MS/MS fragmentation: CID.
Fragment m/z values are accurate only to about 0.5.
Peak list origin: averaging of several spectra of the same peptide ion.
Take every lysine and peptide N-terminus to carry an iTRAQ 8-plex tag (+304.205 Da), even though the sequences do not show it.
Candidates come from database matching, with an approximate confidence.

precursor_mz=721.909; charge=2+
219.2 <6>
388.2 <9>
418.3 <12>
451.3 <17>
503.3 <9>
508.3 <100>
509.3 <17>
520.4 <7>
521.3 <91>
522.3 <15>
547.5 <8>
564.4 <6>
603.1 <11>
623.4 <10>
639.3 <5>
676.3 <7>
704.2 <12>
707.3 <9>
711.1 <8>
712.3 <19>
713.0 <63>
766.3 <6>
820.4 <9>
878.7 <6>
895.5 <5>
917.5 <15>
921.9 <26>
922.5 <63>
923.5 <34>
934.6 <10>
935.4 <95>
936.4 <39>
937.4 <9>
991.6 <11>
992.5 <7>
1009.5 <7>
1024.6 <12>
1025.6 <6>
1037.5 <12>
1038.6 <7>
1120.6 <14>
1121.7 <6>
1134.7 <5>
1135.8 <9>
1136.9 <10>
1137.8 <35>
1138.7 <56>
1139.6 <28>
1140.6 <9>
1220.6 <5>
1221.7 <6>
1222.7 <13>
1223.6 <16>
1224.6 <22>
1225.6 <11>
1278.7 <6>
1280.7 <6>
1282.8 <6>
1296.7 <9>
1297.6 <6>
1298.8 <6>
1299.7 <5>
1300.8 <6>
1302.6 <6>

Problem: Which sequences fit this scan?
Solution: TDWLDGK, 0.99

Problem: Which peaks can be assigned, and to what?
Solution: 451.3 (y1), 503.3 (b2-H2O), 508.3 (y2), 509.3 (y2+i), 521.3 (b2), 522.3 (b2+i), 623.4 (y3), 707.3 (b3), 713.0 (p-H2O(2+)), 820.4 (b4), 917.5 (b5-H2O), 922.5 (y5), 923.5 (y5+i), 935.4 (b5), 936.4 (b5+i), 1037.5 (y6), 1038.6 (y6+i)

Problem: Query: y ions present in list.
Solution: y1, y2, y3, y5 and y6.

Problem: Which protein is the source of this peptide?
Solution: Peptidyl-prolyl cis-trans isomerase CYP19-2 (CYP19-2, Q9SKQ0), residues 127 to 133 (not unique: other genes encoding it, 1).

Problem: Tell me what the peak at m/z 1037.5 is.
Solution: m/z 1037.5 is labelled y6, which refers to the last 6 residues (DWLDGK), charge 1+.

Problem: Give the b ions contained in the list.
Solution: b2, b3, b4 and b5.